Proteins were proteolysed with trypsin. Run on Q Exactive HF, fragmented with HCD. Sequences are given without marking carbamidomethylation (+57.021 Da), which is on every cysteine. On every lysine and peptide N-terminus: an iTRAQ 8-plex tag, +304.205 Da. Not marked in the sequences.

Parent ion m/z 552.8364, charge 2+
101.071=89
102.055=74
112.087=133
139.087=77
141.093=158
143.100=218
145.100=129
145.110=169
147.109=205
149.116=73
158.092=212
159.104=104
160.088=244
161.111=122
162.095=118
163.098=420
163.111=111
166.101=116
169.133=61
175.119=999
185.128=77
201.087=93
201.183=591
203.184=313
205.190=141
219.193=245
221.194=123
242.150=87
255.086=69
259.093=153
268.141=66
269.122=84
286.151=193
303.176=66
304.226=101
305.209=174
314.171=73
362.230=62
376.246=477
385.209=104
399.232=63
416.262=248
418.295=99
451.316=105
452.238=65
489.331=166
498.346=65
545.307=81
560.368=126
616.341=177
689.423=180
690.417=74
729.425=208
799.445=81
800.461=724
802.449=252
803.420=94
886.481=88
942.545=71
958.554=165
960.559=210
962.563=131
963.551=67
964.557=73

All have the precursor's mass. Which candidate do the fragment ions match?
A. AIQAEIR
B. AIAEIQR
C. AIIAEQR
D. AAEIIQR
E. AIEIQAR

Candidate B, AIAEIQR. Number of matched b and y ions: 5 for A, 10 for B, 6 for C, 6 for D and 5 for E.

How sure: fairly confident
Other possibilities: ALAELQR (doubtful)
Matched peaks (best match): y1 +R (175.119) | y2 +Q (303.176) | y3 +I (416.262) | y4 +E (545.307) | y5 +A (616.341) | y6 +I (729.425) | b1 +A (376.246) | b2 +I (489.331) | b3 +A (560.368) | b4 +E (689.423) | y1-17 (158.092) | y2-17 (286.151) | y3-17 (399.232) | int(IAE) (314.171) | Q immonium (101.071) | E immonium (102.055) | R-17 immonium (112.087)